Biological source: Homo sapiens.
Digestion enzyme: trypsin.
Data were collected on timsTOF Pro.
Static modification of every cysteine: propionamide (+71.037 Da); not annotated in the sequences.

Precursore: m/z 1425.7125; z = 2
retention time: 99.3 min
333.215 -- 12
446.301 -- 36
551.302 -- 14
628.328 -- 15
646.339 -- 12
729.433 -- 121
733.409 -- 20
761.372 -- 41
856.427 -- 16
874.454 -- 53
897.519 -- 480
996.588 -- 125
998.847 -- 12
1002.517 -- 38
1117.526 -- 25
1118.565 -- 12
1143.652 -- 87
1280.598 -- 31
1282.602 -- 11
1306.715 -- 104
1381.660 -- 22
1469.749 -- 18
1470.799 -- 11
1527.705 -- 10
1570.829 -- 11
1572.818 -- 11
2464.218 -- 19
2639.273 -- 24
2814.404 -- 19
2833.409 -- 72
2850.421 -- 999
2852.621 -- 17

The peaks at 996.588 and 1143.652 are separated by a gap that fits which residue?
Observed difference: 147.064. Matching residue: phenylalanine (F). Residue mass: 147.068.

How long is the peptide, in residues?
25 residues.

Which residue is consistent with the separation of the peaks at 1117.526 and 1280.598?
The separation is 163.072, consistent with tyrosine (Y) at residue mass 163.063.

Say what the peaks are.
333.215 is y3 +SVK, 446.301 is y4 +L, 729.433 is y6 +PW, 897.519 is y8 +PA, 996.588 is y9 +V, 1143.652 is y10 +F, 1306.715 is y11 +Y, 1570.829 is y13 +TY, 2464.218 is y21, 646.339 is b7, 761.372 is b8 +D, 874.454 is b9 +L, 1002.517 is b10 +Q, 1117.526 is b11 +D, 1280.598 is b12 +Y, 1381.660 is b13 +T, 628.328 is b7-H2O, 856.427 is b9-H2O, 1527.705 is b14-NH3, 2850.421 is precursor

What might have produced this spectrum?
IVSSASTDLQDYTYYFVPAPWLSVK
Conf.: almost certain

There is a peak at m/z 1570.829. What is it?
The ion y13 accounts for m/z 1570.829: the last 13 residues (TYYFVPAPWLSVK), charge 1+.

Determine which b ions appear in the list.
b7, b8, b9, b10, b11, b12 and b13.